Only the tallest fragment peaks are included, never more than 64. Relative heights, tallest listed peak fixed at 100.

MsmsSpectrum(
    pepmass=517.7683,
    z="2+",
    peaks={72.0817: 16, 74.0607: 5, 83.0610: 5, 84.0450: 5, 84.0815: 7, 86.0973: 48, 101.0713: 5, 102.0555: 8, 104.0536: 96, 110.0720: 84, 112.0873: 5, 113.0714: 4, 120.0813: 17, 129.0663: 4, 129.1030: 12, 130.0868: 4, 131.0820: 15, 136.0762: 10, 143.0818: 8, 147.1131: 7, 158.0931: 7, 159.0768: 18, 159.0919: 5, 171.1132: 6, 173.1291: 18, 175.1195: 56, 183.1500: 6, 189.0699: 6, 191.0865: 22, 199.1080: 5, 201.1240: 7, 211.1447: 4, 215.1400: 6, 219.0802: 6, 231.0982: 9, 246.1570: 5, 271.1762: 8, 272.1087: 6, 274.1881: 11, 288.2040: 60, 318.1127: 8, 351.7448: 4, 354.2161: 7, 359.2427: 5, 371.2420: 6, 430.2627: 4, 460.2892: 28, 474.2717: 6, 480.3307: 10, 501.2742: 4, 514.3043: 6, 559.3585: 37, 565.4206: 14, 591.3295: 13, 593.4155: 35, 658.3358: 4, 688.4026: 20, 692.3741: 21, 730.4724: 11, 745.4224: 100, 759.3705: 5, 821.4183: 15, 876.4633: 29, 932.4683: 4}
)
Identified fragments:
72.0817: imm. V
74.0607: imm. T
84.0450: imm. E-H2O
86.0973: imm. L/I
102.0555: imm. E
104.0536: imm. M
112.0873: imm. R-NH3
131.0820: a2+
158.0931: y1-NH3+
159.0768: b2+
173.1291: internal VT-CO
175.1195: y1+
189.0699: internal MG
191.0865: internal SM-CO
201.1240: internal VT
215.1400: internal TL
219.0802: internal SM
246.1570: y2+
271.1762: y5-H2O++
272.1087: b3-H2O+
318.1127: internal MGE
359.2427: y3+
460.2892: y4+
559.3585: y5+
688.4026: y6+
745.4224: y7+
876.4633: y8+
Rank 1: ASMGEVTLAR (confident)
Elemental formula: C42H75N13O15S | Mass error: -0.6 ppm | Matched intensity: 57% | Bonds covered: 8 of 9 | Organism: Streptomyces rimosus | Observed mass: 1033.522 Da

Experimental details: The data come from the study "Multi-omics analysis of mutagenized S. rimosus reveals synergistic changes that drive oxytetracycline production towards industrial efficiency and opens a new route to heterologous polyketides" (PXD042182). The sample derives from Streptomyces rimosus subsp. rimosus. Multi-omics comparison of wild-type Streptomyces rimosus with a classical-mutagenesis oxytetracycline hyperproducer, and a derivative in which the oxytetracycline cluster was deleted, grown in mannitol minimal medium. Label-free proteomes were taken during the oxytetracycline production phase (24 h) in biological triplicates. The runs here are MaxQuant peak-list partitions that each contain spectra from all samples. Recorded for this sample: material: cells. Proteins were proteolysed with trypsin. Mass spectrometer used: Q Exactive HF. The peak lists were processed by MaxQuant, which moves fragments of known charge to their 1+ m/z.